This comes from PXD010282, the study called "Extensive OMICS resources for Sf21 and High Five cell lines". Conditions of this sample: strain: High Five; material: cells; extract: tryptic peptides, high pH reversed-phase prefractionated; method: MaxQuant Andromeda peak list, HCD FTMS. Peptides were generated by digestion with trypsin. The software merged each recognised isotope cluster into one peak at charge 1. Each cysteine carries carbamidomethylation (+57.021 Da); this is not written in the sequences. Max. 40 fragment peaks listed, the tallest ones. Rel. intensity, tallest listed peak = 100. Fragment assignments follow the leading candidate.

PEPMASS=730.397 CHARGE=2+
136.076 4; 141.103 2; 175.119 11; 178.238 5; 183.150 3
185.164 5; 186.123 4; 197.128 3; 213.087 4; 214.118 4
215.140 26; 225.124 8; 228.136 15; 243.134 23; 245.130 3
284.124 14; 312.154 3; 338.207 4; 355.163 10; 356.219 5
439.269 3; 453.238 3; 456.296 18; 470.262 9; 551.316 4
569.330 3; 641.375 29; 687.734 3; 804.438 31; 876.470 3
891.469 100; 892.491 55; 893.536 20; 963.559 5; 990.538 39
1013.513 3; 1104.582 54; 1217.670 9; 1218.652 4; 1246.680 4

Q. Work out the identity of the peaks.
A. 175.119 [y1 +R] | 456.296 [y4 +PLA] | 641.375 [y6 +GQ] | 804.438 [y7 +Y] | 891.469 [y8 +S] | 990.538 [y9 +V] | 1104.582 [y10 +N] | 1217.670 [y11 +L] | 243.134 [b2 +EL] | 356.219 [b3 +L] | 470.262 [b4 +N] | 569.330 [b5 +V] | 439.269 [y4-NH3] | 225.124 [b2-H2O] | 338.207 [b3-H2O] | 453.238 [b4-NH3] | 551.316 [b5-H2O] | 215.140 [a2] | 186.123 [int(NV-CO)] | 214.118 [int(NV)] | 228.136 [int(LN)] | 136.076 [Imm-Y]

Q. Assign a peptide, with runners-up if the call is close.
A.
- ELLNVSYGQPLAR (0.99)

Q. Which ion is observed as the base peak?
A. You are looking at y8 at m/z 891.469, which corresponds to the last 8 residues (SYGQPLAR), charge 1+.

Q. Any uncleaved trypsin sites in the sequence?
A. None.